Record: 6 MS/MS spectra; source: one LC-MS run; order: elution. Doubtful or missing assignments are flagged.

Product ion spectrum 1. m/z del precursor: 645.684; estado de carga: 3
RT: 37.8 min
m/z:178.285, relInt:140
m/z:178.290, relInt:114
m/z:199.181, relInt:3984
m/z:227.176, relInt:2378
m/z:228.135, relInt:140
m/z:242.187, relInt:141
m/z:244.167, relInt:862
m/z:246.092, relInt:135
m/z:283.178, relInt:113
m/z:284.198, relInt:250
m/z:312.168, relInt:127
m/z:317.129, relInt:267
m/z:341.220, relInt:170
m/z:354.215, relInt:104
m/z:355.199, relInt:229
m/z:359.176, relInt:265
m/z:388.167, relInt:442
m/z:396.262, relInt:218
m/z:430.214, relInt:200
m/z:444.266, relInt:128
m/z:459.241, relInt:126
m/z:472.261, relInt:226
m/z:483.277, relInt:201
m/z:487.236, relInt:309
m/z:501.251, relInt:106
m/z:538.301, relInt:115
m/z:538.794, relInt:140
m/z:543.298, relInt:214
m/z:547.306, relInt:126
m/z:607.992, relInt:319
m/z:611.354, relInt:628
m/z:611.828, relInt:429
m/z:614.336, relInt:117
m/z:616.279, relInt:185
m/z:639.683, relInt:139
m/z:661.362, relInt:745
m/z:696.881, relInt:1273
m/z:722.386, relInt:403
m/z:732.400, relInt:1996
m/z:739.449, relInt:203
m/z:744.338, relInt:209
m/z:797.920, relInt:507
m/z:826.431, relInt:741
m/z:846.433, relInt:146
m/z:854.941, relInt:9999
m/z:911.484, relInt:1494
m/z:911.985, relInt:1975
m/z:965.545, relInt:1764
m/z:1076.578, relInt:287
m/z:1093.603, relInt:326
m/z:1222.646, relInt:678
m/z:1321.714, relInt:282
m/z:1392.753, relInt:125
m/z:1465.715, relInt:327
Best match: ILGGMAAVEQPEKPAAQPK 0.99
Intensity explained: 91%
From protein: Small ribosomal subunit protein uS3 (rpsC, P0A7V5)
Termini: one end was not made by the enzyme
Order taken from the database: P11-E12, P14-Q17, P18-K19
What each peak is: 199.181: a2, 227.176: b2, 228.135: int. LGG, 244.167: y2, 246.092: int. GGM, 284.198: b3, 317.129: int. GGMA, 341.220: b4, 354.215: y3-H2O, 355.199: y3-NH3, 359.176: int. LGGM, 444.266: a5, 472.261: b5, 483.277: y9(2+), 538.301: y10-H2O(2+), 538.794: y10-NH3(2+), 543.298: b6, 547.306: y10(2+), 607.992: y18(3+), 611.354: y6, 611.828: y11(2+), 614.336: b7, 639.683: precursor-H2O(3+), 661.362: y12(2+), 696.881: y13(2+), 732.400: y14(2+), 739.449: y7, 797.920: y15(2+), 826.431: y16(2+), 854.941: y17(2+), 911.484: y18(2+), 911.985: y18(2+) isotope, 965.545: y9, 1076.578: y10-NH3, 1093.603: y10, 1222.646: y11, 1321.714: y12, 1392.753: y13

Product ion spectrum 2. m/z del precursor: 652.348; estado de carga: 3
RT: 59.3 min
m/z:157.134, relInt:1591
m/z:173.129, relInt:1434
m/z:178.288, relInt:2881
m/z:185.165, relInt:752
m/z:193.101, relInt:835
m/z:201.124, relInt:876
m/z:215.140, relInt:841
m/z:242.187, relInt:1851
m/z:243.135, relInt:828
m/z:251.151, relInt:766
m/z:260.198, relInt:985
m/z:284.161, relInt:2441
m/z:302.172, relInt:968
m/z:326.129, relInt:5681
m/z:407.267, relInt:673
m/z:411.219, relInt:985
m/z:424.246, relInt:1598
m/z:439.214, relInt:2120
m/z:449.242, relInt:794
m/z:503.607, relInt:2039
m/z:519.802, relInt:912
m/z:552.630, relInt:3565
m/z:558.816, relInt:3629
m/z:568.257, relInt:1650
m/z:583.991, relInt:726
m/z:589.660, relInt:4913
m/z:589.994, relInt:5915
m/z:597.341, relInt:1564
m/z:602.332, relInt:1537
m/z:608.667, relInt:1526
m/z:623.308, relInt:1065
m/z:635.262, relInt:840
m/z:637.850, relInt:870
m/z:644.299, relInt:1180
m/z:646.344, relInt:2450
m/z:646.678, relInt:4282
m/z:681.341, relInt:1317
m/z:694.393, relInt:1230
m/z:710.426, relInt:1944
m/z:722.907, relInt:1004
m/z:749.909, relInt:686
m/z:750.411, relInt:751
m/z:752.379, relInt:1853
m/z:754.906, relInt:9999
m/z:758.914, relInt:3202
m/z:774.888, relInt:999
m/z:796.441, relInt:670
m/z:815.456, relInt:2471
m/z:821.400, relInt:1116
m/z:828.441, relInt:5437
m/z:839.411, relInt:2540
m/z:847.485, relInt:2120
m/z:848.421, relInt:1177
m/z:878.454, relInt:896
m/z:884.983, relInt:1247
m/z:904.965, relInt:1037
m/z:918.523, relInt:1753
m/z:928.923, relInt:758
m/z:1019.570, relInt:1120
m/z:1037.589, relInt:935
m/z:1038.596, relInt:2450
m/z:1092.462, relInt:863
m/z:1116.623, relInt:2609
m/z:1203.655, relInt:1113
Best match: MGHIELASPTAHIW(kyn)FLK 0.90
Intensity explained: 62%
From protein: DNA-directed RNA polymerase subunit beta' (rpoC, P0A8T8)
Order taken from the database: none
What each peak is: 215.140: int. IE-CO, 242.187: y2-H2O, 243.135: int. IE, 251.151: int. HI, 260.198: y2, 326.129: b3, 407.267: y3, 411.219: a4, 424.246: y6(2+), 439.214: b4, 558.816: y9(2+), 568.257: b5, 589.660: y15(3+), 589.994: y15(3+) isotope, 597.341: y4, 602.332: y10(2+), 608.667: y16(3+), 623.308: b12(2+), 637.850: y11(2+), 646.344: precursor-H2O(3+), 646.678: precursor-NH3(3+), 681.341: b6, 694.393: y12(2+), 710.426: y5, 749.909: y13-H2O(2+), 750.411: y13-H2O(2+) isotope, 752.379: b7, 758.914: y13(2+), 774.888: b14(2+), 815.456: y14(2+), 821.400: b8-H2O, 839.411: b8, 847.485: y6, 848.421: b15(2+), 904.965: b16(2+), 918.523: y7, 1019.570: y8, 1116.623: y9, 1203.655: y10

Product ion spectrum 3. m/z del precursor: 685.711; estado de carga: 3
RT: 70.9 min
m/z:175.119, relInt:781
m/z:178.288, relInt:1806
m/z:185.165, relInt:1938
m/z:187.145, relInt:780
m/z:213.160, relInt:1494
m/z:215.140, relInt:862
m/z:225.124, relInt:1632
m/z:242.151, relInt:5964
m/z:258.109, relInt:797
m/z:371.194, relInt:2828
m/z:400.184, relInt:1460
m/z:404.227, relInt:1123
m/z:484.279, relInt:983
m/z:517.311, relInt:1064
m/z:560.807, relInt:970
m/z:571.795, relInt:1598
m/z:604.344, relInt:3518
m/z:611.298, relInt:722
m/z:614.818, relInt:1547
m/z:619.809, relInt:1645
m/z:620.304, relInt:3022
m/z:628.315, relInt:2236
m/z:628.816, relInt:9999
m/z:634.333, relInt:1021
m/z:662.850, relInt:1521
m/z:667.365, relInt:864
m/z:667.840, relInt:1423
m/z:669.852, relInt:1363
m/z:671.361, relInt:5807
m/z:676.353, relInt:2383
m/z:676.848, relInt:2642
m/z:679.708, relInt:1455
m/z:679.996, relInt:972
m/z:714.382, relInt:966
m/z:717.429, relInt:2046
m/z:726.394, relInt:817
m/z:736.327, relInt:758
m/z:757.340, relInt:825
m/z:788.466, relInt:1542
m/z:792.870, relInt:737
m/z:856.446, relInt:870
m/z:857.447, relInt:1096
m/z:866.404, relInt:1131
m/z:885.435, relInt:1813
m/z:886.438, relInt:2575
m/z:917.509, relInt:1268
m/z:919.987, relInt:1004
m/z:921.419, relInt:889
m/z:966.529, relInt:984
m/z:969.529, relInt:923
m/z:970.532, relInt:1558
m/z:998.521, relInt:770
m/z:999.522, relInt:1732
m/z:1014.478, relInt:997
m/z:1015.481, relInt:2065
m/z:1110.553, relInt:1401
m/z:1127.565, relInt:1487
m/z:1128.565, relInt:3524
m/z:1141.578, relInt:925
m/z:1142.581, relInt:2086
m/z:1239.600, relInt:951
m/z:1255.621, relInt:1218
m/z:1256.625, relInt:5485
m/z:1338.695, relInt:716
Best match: IPVIAGTGAN(deam)ATAEAISLTQR 0.75; something unlisted 0.25
What each peak is: 175.119: y1, 404.227: y3, 517.311: y4, 604.344: y5, 679.708: precursor-H2O(3+), 717.429: y6, 788.466: y7, 917.509: y8, 966.529: b11, 970.532: y9-H2O, 1338.695: b15

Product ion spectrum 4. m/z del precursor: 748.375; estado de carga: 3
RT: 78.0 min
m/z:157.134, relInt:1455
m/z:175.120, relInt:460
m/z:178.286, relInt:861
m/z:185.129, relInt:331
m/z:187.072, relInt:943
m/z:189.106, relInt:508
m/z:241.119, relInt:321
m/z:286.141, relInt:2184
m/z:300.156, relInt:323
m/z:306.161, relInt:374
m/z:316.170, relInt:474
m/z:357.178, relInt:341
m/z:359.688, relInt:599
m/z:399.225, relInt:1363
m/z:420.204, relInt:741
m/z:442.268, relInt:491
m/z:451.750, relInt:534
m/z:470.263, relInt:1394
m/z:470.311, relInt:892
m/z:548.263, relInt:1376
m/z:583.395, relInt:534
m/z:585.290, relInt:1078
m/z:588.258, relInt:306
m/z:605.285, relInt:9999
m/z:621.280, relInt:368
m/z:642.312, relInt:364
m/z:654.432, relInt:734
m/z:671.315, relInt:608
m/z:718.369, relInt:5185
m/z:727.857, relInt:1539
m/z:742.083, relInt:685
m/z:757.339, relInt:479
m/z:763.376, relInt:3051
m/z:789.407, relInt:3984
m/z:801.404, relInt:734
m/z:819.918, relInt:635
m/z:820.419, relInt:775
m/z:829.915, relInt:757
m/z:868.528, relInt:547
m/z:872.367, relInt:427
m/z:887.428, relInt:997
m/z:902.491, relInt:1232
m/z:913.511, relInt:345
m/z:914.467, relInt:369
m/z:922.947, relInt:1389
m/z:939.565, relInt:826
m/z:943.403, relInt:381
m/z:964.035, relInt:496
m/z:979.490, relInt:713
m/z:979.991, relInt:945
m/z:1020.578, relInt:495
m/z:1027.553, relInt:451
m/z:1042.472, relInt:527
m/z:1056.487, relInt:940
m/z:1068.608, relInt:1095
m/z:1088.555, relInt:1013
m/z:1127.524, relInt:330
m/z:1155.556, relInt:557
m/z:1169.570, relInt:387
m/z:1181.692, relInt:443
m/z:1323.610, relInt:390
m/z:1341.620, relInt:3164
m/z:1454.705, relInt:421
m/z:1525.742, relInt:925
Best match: no reliable match

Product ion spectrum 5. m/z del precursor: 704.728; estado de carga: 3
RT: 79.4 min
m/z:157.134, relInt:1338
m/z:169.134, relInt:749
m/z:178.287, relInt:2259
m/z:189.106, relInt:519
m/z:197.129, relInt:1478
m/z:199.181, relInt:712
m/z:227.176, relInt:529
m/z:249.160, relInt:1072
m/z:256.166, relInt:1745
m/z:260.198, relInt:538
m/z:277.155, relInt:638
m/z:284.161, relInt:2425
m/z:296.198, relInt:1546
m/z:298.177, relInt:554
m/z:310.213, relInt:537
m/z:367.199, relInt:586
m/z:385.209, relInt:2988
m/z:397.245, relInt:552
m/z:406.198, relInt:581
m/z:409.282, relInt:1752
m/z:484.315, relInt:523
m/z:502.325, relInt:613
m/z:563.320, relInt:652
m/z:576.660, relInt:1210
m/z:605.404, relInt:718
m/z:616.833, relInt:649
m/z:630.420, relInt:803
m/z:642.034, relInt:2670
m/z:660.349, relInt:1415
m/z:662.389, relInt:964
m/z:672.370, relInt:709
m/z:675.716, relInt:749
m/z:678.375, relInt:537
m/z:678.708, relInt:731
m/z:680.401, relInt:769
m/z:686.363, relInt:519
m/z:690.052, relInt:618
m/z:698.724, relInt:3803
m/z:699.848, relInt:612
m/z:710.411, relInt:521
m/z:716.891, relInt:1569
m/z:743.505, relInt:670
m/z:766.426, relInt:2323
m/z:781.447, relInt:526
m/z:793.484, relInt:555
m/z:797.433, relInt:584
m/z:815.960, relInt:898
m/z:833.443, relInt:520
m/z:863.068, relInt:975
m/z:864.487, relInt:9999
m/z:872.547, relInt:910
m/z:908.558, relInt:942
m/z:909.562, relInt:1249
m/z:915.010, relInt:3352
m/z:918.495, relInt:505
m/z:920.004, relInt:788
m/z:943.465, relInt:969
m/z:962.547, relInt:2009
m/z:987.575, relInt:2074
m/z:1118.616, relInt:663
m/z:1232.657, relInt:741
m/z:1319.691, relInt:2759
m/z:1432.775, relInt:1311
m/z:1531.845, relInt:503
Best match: ST(-h2o)LTPVVISNMDEIKELIK 0.30; S(-h2o)TLTPVVISNMDEIKELIK 0.25; STLT(-h2o)PVVISNMDEIKELIK 0.25; something unlisted 0.20
What each peak is under the best match: 169.134: int. T(-h2o)L-CO, 197.129: int. T(-h2o)L, 199.181: int. LI-CO, 227.176: int. LI, 256.166: a3, 260.198: y2, 284.161: b3, 296.198: int. PVV, 298.177: int. T(-h2o)LT, 367.199: b4-H2O, 385.209: b4, 397.245: int. TPVV, 409.282: int. PVVI, 484.315: y4-H2O, 502.325: y4, 563.320: b6-H2O, 616.833: y10(2+), 630.420: y5, 660.349: y11(2+), 662.389: b7-H2O, 675.716: y18(3+), 680.401: b7, 698.724: precursor-H2O(3+), 716.891: y12(2+), 743.505: y6, 766.426: y13(2+), 793.484: b8, 815.960: y14(2+), 864.487: y15(2+), 872.547: y7, 915.010: y16(2+), 962.547: y17-H2O(2+), 987.575: y8, 1118.616: y9, 1232.657: y10, 1319.691: y11, 1432.775: y12, 1531.845: y13

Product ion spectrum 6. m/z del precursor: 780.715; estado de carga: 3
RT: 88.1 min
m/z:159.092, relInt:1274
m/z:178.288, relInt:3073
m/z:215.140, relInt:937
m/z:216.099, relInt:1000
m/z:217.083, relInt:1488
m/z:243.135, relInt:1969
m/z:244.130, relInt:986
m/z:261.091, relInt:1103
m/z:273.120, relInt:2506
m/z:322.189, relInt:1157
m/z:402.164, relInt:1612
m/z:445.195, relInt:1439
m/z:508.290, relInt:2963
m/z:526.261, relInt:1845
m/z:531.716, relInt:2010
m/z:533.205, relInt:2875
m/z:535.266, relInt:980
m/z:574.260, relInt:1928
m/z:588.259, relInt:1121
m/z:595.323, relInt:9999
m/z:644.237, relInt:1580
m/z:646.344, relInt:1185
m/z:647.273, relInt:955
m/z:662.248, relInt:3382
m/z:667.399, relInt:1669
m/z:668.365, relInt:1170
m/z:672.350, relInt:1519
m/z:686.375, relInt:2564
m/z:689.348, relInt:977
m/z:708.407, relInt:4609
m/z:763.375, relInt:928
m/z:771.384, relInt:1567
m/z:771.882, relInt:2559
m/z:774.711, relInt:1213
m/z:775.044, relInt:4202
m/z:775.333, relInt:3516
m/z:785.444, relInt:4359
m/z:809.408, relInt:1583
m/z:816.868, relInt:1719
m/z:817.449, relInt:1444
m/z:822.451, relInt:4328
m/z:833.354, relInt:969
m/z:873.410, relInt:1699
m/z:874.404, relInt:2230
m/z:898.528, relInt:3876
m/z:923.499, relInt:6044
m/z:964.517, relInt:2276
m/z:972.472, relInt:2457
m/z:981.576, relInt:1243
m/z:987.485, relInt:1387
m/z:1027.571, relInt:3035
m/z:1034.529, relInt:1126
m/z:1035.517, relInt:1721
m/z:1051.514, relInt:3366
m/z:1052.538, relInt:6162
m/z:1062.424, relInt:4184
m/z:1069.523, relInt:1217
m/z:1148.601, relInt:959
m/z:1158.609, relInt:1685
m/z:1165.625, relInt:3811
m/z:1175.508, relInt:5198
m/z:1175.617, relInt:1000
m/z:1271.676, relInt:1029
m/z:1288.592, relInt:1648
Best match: unknown

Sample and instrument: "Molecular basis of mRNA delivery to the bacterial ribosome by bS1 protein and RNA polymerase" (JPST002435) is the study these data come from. The sample was sourced from Escherichia coli. Whole-cell cross-linking of E. coli, RpoB pull-down, digestion, peptide size-exclusion chromatography fractionation; LC-MS/MS on Orbitrap Fusion Lumos. Digestion of the proteins employed trypsin. Acquired on Orbitrap Fusion Lumos with HCD.